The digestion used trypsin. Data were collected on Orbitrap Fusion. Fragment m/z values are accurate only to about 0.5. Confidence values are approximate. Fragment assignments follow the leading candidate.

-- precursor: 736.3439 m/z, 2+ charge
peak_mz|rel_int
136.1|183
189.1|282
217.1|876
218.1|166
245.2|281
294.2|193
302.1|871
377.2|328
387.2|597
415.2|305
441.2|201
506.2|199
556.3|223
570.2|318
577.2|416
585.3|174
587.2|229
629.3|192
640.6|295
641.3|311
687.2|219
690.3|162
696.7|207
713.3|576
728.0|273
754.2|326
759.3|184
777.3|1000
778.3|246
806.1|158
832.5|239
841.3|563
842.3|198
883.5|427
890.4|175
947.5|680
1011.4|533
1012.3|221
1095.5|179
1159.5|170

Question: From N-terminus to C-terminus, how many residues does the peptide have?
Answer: 13 residues long.

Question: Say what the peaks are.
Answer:
y2 294.2
y3 441.2
y4 570.2
y5 641.3
y6 754.2
y7 841.3
y9 1011.4
y9 2+ 506.2
b2 217.1
a2 189.1
a7 690.3
y7 isotope 842.3
y9 isotope 1012.3

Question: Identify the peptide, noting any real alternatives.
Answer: SEPFGISIAEM[Oxidation]M[Oxidation]K
Confidence: 99%